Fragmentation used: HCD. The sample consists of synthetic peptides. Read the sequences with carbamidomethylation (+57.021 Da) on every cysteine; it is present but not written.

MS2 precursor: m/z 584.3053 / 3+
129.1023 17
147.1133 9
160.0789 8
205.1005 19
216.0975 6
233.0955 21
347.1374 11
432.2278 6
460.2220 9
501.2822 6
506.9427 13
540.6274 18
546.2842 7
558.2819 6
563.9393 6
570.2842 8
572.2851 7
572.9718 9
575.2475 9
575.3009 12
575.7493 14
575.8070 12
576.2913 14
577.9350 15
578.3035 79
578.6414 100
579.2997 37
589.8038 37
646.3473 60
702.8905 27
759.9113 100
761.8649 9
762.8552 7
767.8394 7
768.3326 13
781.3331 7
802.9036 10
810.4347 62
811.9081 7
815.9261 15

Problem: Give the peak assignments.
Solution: 147.1133: y1 +K, 546.2842: y9^2, 589.8038: y10^2 +S, 646.3473: y11^2 +L, 702.8905: y12^2 +L, 759.9113: y13^2 +N, 506.9427: y13^3, 810.4347: y14^2 +T, 540.6274: y14^3, 233.0955: b2 +MT, 347.1374: b3 +N, 460.2220: b4 +L, 802.9036: b14^2, 129.1023: y1-H2O, 205.1005: a2, 432.2278: a4, 578.3035: p-H2O^3, 216.0975: int. TN, 578.6414: p-H2O^3 iso1

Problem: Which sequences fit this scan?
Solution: MTNLLSHQRIHSGEK
Estimated probability: 0.99